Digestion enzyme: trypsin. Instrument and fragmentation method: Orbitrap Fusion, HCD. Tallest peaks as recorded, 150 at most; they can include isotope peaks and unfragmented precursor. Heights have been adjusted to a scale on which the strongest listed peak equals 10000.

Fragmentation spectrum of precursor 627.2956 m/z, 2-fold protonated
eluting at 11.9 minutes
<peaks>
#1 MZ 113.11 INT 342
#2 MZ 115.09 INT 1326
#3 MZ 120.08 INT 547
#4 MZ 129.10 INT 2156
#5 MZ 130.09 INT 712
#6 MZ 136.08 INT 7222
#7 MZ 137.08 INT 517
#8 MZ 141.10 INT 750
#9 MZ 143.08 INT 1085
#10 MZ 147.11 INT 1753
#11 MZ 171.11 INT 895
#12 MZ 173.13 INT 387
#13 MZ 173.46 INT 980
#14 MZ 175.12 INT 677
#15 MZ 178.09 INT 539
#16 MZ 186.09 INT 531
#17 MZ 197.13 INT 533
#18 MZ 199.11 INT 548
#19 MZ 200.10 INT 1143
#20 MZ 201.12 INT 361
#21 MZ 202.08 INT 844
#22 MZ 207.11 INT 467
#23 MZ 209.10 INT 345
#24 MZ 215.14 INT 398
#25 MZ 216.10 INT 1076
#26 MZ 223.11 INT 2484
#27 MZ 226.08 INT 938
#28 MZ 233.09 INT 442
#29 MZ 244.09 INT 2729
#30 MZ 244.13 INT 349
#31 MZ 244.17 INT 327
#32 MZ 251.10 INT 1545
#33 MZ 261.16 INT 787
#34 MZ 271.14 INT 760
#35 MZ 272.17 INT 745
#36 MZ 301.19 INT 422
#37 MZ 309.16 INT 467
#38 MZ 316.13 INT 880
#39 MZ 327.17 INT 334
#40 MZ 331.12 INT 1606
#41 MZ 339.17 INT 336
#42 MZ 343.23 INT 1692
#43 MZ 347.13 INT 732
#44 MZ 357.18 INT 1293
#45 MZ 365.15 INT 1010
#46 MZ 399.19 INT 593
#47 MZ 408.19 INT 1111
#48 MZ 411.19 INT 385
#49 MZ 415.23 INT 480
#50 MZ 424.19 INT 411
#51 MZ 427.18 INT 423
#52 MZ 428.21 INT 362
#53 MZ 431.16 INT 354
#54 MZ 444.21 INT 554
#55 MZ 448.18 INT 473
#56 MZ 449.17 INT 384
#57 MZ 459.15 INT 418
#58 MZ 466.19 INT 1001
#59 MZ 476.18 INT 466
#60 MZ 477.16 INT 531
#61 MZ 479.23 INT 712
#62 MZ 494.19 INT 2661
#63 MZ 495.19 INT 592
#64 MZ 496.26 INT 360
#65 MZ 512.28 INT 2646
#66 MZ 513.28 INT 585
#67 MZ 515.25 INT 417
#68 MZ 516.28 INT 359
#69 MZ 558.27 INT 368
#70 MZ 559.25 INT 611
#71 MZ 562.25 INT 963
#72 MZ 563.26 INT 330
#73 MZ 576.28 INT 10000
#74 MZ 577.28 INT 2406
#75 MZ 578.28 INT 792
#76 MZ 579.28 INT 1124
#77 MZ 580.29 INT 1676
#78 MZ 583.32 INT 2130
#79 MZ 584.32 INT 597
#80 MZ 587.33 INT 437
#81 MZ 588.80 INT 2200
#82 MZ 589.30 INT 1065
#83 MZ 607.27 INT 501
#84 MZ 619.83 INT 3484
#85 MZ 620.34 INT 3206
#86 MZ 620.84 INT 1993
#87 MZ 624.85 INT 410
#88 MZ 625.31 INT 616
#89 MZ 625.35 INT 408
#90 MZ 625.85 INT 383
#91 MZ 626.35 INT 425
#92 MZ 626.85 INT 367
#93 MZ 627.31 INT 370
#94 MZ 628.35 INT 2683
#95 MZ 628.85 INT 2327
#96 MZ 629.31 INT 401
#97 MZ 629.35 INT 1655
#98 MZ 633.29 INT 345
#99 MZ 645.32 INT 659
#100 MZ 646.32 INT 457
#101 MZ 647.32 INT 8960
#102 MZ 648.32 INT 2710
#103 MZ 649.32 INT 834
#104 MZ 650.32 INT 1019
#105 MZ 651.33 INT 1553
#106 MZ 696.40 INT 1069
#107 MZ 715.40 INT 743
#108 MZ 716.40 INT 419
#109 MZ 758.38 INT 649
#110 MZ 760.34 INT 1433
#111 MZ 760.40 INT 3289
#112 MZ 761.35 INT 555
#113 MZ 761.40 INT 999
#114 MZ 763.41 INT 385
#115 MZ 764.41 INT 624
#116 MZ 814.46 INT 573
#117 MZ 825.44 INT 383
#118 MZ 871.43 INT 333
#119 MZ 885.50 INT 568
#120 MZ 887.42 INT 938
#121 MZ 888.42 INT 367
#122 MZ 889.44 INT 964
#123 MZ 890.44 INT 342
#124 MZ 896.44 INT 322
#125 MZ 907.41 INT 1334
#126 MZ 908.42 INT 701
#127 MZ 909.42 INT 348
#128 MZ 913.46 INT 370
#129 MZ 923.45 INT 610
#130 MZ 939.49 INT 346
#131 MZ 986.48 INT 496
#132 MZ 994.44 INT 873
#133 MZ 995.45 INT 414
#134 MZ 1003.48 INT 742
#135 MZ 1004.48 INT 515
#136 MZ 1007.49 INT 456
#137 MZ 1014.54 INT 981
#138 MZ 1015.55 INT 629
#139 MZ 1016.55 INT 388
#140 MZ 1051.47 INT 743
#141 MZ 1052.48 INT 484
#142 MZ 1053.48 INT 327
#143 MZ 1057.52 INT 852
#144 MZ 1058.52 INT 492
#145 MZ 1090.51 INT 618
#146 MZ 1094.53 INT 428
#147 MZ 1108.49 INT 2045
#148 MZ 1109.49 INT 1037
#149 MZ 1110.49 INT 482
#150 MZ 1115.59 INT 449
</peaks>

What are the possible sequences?
YSNEIAPAM(ox)NK
Estimated confidence: very strong

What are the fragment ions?
y1-H2O+ 129.10, y1-NH3+ 130.09, Y immonium 136.08, Y immonium isotope 137.08, y1+ 147.11, int SN 202.08, int NE-CO 216.10, a2+ 223.11, int NE-H2O 226.08, b2-H2O+ 233.09, int NE 244.09, y2-NH3+ 244.13, b2+ 251.10, y2+ 261.16, int PAM(ox) 316.13, int SNE 331.12, int NEI-H2O 339.17, b3-H2O+ 347.13, int NEI 357.18, b3+ 365.15, y3+ 408.19, y4-CH4SO+ 415.23, int NEIA 428.21, int SNEI 444.21, a4+ 466.19, b4-H2O+ 476.18, b4-NH3+ 477.16, y4+ 479.23, b4+ 494.19, b4+ isotope 495.19, y5-CH4SO+ 512.28, y5-CH4SO+ isotope 513.28, y5-NH3+ 559.25, y5+ 576.28, y5+ isotope 577.28, y5+ 2nd isotope 578.28, y6-CH4SO+ 583.32, y6-CH4SO+ isotope 584.32, b5+ 607.27, y6+ 647.32, y6+ isotope 648.32, y6+ 2nd isotope 649.32, y7-CH4SO+ 696.40, y7+ 760.40, y7+ isotope 761.40, y8-CH4SO+ 825.44, y8-H2O+ 871.43, y8+ 889.44, y8+ isotope 890.44, y9-CH4SO+ 939.49, y9+ 1003.48, y9+ isotope 1004.48, y10+ 1090.51

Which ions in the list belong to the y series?
y1, y2, y3, y4, y5, y6, y7, y8, y9 and y10.

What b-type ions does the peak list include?
b2, b3, b4 and b5.

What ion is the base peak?
The identity of the m/z 576.28 peak is y5+: the last 5 residues (PAMNK), charge 1+.